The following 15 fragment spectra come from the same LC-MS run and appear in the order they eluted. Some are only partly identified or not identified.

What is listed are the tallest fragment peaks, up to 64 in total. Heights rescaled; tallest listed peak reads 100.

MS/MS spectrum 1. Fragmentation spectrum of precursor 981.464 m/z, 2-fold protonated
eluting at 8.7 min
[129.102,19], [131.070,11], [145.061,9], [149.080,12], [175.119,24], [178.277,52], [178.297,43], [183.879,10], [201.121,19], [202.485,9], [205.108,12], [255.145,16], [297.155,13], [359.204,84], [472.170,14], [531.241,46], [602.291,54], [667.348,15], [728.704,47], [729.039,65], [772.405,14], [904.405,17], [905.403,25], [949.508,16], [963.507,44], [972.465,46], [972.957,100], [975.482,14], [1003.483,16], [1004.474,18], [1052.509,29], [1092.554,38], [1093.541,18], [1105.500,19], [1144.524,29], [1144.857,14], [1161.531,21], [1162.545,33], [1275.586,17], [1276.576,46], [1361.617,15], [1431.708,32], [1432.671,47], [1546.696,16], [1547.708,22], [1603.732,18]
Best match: KGTENGVNGTVTSN(deam)GADSPR
Match confidence: probable, 95%
Ion assignments:
175.119: y1
255.145: y2-NH3
359.204: y3
602.291: y6
905.403: y9
972.465: p-H2O(2+)
972.957: p-NH3(2+)
1004.474: y10
1105.500: y11
1144.524: y12-H2O
1162.545: y12
1276.576: y13
1432.671: y15
1546.696: y16
1547.708: y16 M+1
1603.732: b17

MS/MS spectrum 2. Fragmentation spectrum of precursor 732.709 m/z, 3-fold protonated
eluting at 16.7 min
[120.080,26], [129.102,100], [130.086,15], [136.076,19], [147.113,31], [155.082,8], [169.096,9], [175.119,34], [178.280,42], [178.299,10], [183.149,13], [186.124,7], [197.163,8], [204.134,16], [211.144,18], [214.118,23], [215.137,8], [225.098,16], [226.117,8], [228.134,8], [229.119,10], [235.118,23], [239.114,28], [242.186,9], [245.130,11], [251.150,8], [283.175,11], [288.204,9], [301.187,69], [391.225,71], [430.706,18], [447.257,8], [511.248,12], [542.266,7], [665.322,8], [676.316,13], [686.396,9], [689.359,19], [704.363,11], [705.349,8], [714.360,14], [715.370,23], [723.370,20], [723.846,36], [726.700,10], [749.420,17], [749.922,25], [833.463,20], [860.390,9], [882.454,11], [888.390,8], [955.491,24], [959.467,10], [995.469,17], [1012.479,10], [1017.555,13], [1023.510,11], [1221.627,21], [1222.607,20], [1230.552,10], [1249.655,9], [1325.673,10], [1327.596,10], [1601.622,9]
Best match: THNEHLAGVLKDYSDITPGK isolated at M+1
Match confidence: probable, 90%
Ion assignments:
129.102: y1-H2O
130.086: y1-NH3
136.076: immonium Y
147.113: y1
186.124: y2-H2O
204.134: y2
228.134: internal AGV
239.114: b2
283.175: y3-H2O
301.187: y3
430.706: b8(2+)
726.700: p-NH3(3+)
959.467: b9
995.469: y9

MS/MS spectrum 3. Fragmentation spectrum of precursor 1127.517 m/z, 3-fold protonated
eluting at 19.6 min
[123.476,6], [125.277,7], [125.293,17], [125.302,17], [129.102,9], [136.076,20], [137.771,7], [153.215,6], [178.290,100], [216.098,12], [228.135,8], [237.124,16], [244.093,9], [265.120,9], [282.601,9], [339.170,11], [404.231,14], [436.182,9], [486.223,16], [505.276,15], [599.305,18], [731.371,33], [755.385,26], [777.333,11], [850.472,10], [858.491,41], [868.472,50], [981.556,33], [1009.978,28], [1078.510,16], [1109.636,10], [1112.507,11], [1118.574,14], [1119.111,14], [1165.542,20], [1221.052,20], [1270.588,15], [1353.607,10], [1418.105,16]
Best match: YTNESTQVQFYPHSSKFEESASTPETWAK isolated at M+1
Match confidence: uncertain, 40%
Not ruled out: YTN(deam)ESTQVQFYPHSSKFEESASTPETWAK - outside chance, 10%
A deamidated peptide is hard to tell from a heavier isotope of the unmodified one.
Ion assignments (first sequence):
129.102: y1-H2O
136.076: immonium Y
237.124: a2
265.120: b2
404.231: y3
505.276: y4
731.371: y6
1009.978: y18(2+)
1078.510: b18-H2O(2+)

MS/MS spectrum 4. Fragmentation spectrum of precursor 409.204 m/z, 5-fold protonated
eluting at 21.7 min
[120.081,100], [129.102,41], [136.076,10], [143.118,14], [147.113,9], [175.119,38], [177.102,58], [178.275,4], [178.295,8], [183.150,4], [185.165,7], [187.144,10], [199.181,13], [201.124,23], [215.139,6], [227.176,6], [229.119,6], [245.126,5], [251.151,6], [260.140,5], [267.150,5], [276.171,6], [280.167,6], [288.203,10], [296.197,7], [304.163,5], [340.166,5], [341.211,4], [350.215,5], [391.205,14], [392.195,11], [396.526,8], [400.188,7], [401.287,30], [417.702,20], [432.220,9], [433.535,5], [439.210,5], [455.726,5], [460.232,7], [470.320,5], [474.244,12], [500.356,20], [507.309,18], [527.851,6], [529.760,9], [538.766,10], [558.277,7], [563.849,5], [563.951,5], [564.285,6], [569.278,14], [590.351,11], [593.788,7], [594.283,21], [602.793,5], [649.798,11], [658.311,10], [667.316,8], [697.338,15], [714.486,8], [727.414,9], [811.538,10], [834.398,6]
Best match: GFFKDLEQELHQHQER isolated at M+1
Match confidence: secure, 99%
Ion assignments:
120.081: immonium F
175.119: y1
177.102: a2
201.124: internal DL-CO
229.119: internal DL
251.151: internal LH
276.171: internal FK
304.163: y2
340.166: y5-H2O(2+)
417.702: y6(2+)
432.220: y3
474.244: y7(2+)
529.760: y8-H2O(2+)
538.766: y8(2+)
563.951: y13(3+)
564.285: y13(3+) M+1
569.278: y4
593.788: y9-H2O(2+)
594.283: y9-NH3(2+)
602.793: y9(2+)
658.311: y10-H2O(2+)
667.316: y10(2+)
697.338: y5
834.398: y6

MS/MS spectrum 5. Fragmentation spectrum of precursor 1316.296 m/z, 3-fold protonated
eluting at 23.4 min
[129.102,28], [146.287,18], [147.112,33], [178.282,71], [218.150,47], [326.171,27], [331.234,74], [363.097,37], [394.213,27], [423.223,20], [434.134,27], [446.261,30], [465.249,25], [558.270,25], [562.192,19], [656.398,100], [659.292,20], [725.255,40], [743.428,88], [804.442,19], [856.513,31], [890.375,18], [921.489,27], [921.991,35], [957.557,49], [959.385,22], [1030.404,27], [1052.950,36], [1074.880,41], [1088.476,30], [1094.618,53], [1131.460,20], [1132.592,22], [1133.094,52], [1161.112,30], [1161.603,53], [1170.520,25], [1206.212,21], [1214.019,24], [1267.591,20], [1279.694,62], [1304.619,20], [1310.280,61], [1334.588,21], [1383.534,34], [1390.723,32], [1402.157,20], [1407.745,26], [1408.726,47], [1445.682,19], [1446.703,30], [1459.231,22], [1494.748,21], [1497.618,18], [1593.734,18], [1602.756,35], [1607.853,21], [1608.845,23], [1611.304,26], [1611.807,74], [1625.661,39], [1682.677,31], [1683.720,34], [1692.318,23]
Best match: C(cam)SDAAGYPHATHDLEGPPLDAYSIQGQHTISPLDLAK isolated at M+1
Match confidence: favoured, 65%
Not ruled out: C(cam)SDAAGYPHATHDLEGPPLDAYSIQ(deam)GQHTISPLDLAK - outside chance, 20%
A deamidated peptide is hard to tell from a heavier isotope of the unmodified one.
Ion assignments (first sequence):
129.102: y1-H2O
147.112: y1
218.150: y2
326.171: internal PLD
331.234: y3
363.097: b3
423.223: internal PPLD
434.134: b4
446.261: y4
562.192: b6
656.398: y6
659.292: internal PHATHD
725.255: b7
743.428: y7
804.442: y15(2+)
856.513: y8
890.375: b17(2+)
921.489: y17(2+)
921.991: y17(2+) M+1
957.557: y9
1030.404: b10
1052.950: b20(2+)
1088.476: b21(2+)
1094.618: y10
1131.460: b11
1132.592: y21(2+)
1133.094: y21(2+) M+1
1161.112: y22(2+)
1279.694: y12
1310.280: p-NH3(3+)
1383.534: b13
1390.723: y13-NH3
1407.745: y13
1607.853: y15
1608.845: y15 M+1
1611.304: y30(2+)
1611.807: y30(2+) M+1
1625.661: b15
1682.677: b16

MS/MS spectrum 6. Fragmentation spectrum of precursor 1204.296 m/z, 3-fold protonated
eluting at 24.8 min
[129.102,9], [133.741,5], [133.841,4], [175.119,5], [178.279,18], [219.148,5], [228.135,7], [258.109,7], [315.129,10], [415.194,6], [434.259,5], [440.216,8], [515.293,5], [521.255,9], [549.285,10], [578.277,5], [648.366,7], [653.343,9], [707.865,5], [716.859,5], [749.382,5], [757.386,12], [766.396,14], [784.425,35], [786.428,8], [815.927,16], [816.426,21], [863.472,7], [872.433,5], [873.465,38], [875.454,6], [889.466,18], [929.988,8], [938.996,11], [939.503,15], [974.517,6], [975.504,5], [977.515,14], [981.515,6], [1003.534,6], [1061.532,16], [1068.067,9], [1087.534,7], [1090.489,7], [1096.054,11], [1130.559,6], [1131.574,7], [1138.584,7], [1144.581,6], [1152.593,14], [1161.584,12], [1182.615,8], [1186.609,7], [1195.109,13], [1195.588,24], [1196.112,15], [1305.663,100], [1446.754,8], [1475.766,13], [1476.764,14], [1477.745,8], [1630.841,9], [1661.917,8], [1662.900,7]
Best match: LKEQLNHNPSPSSVVFVQEGLPFSTPQVDSSIK isolated at M+2
Match confidence: secure, 99%
Ion assignments:
129.102: y1-H2O
228.135: internal LN
258.109: internal EQ
315.129: internal QEG
434.259: y4
549.285: y5
648.366: y6
653.343: y12(2+)
707.865: b13-H2O(2+)
716.859: b13(2+)
757.386: b14-H2O(2+)
766.396: b14(2+)
815.927: b15(2+)
816.426: b15(2+) M+1
863.472: b7
873.465: y8
889.466: b16(2+)
929.988: b17-H2O(2+)
938.996: b17(2+)
939.503: b17(2+) M+1
974.517: y9
977.515: b8
1061.532: y10
1087.534: b20-NH3(2+)
1096.054: b20(2+)
1144.581: b10-NH3
1152.593: b21(2+)
1161.584: b10
1305.663: y12
1475.766: y14
1476.764: y14 M+1
1630.841: b15

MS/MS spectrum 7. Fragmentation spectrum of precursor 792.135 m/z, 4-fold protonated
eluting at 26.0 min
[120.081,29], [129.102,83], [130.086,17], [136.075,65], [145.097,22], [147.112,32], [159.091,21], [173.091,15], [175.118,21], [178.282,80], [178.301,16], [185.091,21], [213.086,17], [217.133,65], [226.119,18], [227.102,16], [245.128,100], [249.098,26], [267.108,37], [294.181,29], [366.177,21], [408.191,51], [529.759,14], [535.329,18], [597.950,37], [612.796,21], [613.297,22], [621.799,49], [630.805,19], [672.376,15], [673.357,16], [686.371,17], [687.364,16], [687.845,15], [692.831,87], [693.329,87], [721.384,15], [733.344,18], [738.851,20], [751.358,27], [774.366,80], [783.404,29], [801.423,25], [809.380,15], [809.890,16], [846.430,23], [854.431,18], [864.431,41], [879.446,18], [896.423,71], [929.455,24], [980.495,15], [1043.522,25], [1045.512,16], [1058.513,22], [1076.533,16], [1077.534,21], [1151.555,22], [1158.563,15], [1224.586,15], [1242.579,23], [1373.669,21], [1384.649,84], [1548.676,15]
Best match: EHVTFHLPDPSIPFYPEDNQEHAGIFK isolated at M+1
Match confidence: secure, 99%
Ion assignments:
120.081: immonium F
129.102: y1-H2O
130.086: y1-NH3
136.075: immonium Y
147.112: y1
185.091: internal PS
213.086: internal PD
217.133: internal PF-CO
227.102: internal PE
245.128: internal PF
249.098: b2-H2O
267.108: b2
294.181: y2
366.177: b3
408.191: internal PFY
529.759: b9-H2O(2+)
535.329: y5
597.950: y15(3+)
621.799: b11-H2O(2+)
630.805: b11(2+)
672.376: y6
692.831: y12(2+)
693.329: y12(2+) M+1
733.344: b6-H2O
751.358: b6
774.366: y13(2+)
783.404: y7-H2O
801.423: y7
846.430: b7-H2O
864.431: b7
896.423: y15(2+)
1043.522: y9
1058.513: b9-H2O
1076.533: b9
1077.534: b9 M+1
1158.563: y10
1242.579: b11-H2O
1373.669: b12
1384.649: y12

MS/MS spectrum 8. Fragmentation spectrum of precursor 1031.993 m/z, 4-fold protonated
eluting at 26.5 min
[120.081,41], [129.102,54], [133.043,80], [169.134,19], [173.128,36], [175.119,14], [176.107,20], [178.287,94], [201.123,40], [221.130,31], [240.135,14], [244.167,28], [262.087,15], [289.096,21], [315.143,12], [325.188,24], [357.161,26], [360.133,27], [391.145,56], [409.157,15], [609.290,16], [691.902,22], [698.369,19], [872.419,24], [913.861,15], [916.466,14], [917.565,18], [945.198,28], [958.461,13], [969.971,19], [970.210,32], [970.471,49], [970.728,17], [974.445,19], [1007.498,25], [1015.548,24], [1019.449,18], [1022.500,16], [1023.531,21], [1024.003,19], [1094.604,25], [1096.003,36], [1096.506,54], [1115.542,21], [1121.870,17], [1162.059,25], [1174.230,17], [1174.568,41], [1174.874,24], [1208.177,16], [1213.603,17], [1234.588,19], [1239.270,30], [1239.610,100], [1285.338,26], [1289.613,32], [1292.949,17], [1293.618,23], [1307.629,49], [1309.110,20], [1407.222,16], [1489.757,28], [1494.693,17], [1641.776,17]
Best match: FTC(cam)PVC(cam)LEVFEKPVQVPC(cam)GHVFC(cam)SAC(cam)LQEC(cam)LKPK isolated at M+1
Match confidence: uncertain, 60%
Ion assignments:
120.081: immonium F
129.102: y1-H2O
133.043: immonium C(cam)
221.130: a2
244.167: y2
325.188: internal PVQ
357.161: internal C(cam)PV
391.145: b3-H2O
409.157: b3
958.461: b16-H2O(2+)
1007.498: b17-NH3(2+)
1015.548: y8
1096.003: b18(2+)
1096.506: b18(2+) M+1
1115.542: b19-H2O(2+)
1239.270: y31(3+)
1239.610: y31(3+) M+1
1307.629: y22(2+)

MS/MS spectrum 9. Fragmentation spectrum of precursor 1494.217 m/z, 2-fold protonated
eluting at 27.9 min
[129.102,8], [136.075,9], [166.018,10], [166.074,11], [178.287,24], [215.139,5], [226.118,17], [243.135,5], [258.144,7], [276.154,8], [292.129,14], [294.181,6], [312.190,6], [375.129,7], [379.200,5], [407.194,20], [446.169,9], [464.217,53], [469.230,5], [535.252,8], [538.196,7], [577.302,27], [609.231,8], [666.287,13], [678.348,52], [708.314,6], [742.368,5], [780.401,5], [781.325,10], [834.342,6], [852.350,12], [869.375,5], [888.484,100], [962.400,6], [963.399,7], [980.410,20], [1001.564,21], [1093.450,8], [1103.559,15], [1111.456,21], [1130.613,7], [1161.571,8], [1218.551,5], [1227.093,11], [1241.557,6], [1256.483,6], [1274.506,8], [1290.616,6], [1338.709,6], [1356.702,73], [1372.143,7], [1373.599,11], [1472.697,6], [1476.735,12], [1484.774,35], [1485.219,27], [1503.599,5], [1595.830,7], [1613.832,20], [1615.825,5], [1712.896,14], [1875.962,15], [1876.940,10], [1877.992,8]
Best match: GSVYQMDAQMYVEKPEELPITLGMEK isolated at M+1
Match confidence: secure, 99%
Ion assignments:
129.102: y1-H2O
136.075: immonium Y
215.139: internal IT
226.118: b3-H2O
243.135: internal EL
258.144: y2-H2O
276.154: y2
292.129: internal YQ
294.181: internal PIT-H2O
312.190: internal PIT
375.129: internal QMD
407.194: b4
446.169: internal QMDA
464.217: y4
469.230: internal PEEL
535.252: b5
538.196: internal YQMD
577.302: y5
666.287: b6
678.348: y6
781.325: b7
834.342: b8-H2O
852.350: b8
888.484: y8
962.400: b9-H2O
963.399: b9-NH3
980.410: b9
1001.564: y9
1093.450: b10-H2O
1103.559: y19(2+)
1111.456: b10
1130.613: y10
1256.483: b11-H2O
1274.506: b11
1290.616: b23(2+)
1338.709: y12-H2O
1356.702: y12
1372.143: y23(2+)
1373.599: b12
1484.774: y13
1485.219: p-NH3(2+)
1595.830: y14-H2O
1613.832: y14
1712.896: y15
1875.962: y16

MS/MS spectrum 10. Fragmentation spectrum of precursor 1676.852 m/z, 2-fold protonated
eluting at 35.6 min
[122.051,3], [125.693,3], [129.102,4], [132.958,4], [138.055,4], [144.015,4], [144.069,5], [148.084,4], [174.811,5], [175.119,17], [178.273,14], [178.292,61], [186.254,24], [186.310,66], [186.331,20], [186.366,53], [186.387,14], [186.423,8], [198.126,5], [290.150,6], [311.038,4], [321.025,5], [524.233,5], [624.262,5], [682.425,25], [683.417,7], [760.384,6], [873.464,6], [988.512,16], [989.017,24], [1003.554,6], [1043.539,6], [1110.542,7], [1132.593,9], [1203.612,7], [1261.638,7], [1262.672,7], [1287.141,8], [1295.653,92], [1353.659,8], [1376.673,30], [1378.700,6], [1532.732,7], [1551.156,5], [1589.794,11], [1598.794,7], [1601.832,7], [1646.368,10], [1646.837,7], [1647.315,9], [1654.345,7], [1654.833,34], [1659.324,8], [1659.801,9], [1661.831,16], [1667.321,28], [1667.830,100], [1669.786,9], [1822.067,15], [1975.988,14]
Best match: AFAMIIDKLEEDISSSMTNSTAASRPPVTLR isolated at M+1
Match confidence: probable, 90%
Ion assignments:
175.119: y1
290.150: b3
682.425: y6
873.464: b8-NH3
988.512: y19(2+)
989.017: y19(2+) M+1
1003.554: b9
1110.542: y21(2+)
1132.593: b10
1261.638: b11
1287.141: y24-NH3(2+)
1295.653: y24(2+)
1376.673: b12
1532.732: b29(2+)
1601.832: y15
1667.321: p-H2O(2+)
1667.830: p-NH3(2+)
1975.988: y19

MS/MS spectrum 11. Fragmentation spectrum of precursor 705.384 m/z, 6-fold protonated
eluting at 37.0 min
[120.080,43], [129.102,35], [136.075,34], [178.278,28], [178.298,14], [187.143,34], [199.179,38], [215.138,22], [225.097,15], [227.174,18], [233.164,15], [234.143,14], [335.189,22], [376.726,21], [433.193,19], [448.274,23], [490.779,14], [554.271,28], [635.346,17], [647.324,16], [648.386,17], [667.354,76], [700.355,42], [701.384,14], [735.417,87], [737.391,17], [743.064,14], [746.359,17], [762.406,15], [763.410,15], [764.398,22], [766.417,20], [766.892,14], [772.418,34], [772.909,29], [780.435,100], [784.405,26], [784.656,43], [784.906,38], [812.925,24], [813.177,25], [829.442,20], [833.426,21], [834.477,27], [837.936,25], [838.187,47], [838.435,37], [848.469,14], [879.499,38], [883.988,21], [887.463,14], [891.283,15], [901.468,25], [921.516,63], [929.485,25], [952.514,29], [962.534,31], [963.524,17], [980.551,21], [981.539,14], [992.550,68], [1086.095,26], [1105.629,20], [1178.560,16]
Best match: LLSHCLLVTLASHHPADFTPAVHASLDKFLASVSTVLTSK
Match confidence: uncertain, 50%
Not ruled out: LLSHCLLVTLASHHPADFTPAVHASLDKFIASVSTVLTSK - uncertain, 50%
Leucine and isoleucine cannot be told apart here.
Ion assignments (first sequence):
120.080: immonium F
129.102: y1-H2O
187.143: internal TL-CO
199.179: a2
215.138: internal TL
225.097: internal SH
227.174: b2
234.143: y2
335.189: y3
433.193: internal ASHH
448.274: y4
490.779: b9(2+)
554.271: b5
635.346: y18(3+)
648.386: y6
667.354: b6
735.417: y7
763.410: b14(2+)
780.435: b7
834.477: y8
848.469: y16(2+)
879.499: b8
883.988: y17(2+)
901.468: y26(3+)
921.516: y9
952.514: y18(2+)
962.534: b9-H2O
980.551: b9
992.550: y10
1086.095: y21(2+)
1105.629: y11

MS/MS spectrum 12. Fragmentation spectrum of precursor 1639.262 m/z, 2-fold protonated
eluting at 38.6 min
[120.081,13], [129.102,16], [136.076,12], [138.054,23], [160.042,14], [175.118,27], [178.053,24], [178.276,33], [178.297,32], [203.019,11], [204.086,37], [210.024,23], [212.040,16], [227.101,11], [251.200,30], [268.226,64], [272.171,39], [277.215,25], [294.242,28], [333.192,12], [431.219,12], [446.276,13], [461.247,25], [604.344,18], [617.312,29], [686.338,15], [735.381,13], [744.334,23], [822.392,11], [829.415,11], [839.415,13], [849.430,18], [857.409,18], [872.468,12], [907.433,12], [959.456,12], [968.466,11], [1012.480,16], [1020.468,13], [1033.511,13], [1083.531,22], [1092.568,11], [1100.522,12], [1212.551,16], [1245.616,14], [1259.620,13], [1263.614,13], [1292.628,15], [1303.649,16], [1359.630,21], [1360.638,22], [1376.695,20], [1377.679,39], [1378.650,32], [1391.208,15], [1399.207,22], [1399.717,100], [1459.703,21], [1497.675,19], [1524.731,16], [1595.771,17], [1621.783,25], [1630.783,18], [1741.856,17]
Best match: N(deam)GQVC(cam)LALYGDGAANQGQVFEAYNMSALWK isolated at M+1
Match confidence: probable, 85%
Ion assignments:
120.081: immonium F
129.102: y1-H2O
136.076: immonium Y
333.192: y2
446.276: y3
604.344: y5
735.381: y6
744.334: b7
839.415: b8-H2O
849.430: y7
857.409: b8
1012.480: y8
1020.468: b9
1083.531: y9
1100.522: y20(2+)
1212.551: y10
1359.630: y11
1360.638: y11 M+1

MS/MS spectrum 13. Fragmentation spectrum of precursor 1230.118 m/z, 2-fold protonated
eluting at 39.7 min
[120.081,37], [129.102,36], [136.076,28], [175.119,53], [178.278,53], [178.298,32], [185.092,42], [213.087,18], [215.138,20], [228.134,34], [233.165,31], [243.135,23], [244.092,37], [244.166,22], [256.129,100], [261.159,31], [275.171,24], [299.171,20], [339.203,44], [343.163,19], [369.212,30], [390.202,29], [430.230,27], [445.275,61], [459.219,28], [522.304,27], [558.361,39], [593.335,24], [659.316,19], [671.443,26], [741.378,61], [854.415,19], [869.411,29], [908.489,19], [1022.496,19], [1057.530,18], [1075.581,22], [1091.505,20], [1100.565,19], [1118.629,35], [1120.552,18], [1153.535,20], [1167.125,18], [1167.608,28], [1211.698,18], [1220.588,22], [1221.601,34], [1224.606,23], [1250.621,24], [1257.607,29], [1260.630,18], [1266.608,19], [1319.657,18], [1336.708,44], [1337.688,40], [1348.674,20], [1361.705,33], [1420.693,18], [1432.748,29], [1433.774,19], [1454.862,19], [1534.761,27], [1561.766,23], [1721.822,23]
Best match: FIEFSLC(cam)EANESSSSVILGIQK isolated at M+1
Match confidence: probable, 90%
Ion assignments:
120.081: immonium F
129.102: y1-H2O
233.165: a2
261.159: b2
275.171: y2
299.171: internal GIQ
390.202: b3
445.275: y4
558.361: y5
671.443: y6
1118.629: y11
1220.588: p-H2O(2+)
1361.705: y13
1432.748: y14
1721.822: y16

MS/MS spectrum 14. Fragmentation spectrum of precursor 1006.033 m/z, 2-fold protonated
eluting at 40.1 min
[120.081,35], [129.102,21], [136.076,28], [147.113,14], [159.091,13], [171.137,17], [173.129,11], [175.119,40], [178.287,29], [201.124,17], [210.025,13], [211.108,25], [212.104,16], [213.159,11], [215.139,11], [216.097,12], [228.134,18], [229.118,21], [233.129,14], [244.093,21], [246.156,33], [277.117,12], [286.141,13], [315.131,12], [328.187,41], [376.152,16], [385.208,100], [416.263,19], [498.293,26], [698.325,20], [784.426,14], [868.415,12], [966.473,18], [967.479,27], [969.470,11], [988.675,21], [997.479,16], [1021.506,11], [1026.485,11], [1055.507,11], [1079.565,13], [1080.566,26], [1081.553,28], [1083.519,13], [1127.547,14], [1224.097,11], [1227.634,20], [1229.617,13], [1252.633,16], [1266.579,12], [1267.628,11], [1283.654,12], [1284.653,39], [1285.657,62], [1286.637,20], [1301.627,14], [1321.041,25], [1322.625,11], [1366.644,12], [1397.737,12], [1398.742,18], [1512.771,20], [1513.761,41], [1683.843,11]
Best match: VAGAEGKGITFIFTDNEIK isolated at M+1
Match confidence: uncertain, 40%
Ion assignments:
120.081: immonium F
129.102: y1-H2O
147.113: y1
228.134: b3
1227.634: y10
1397.737: y12
1398.742: y12 M+1

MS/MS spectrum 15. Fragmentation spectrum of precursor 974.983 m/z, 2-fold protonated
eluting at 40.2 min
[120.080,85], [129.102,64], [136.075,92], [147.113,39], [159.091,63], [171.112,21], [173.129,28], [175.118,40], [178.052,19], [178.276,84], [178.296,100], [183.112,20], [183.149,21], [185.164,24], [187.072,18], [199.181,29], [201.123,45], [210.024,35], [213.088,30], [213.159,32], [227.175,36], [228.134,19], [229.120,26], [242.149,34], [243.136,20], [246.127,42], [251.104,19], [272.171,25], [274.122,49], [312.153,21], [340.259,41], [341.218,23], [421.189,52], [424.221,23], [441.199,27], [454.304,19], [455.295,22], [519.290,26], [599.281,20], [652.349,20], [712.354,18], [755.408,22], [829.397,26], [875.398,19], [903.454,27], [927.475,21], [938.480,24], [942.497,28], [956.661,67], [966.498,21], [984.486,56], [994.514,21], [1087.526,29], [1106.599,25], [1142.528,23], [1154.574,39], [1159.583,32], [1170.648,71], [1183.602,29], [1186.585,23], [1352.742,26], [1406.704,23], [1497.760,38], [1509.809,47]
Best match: C(cam)LFLTSELGFDAAVNYK isolated at M+1
Match confidence: favoured, 70%
Ion assignments:
120.080: immonium F
129.102: y1-H2O
136.075: immonium Y
147.113: y1
242.149: internal AAV
246.127: a2
274.122: b2
421.189: b3
424.221: y3
829.397: y15-NH3(2+)
927.475: y8
984.486: y9

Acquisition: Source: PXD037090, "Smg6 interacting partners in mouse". Taxon: Mus musculus. Adult mouse testis lysate in nondenaturing buffer; IP with anti-SMG6, anti-SMG7 or rabbit IgG on Dynabeads Protein G; washed; nanoLC (C18, 30 min gradient) Orbitrap MS with HCD data-dependent acquisition. The proteins underwent trypsin digestion. Acquired on LTQ Orbitrap Elite with HCD.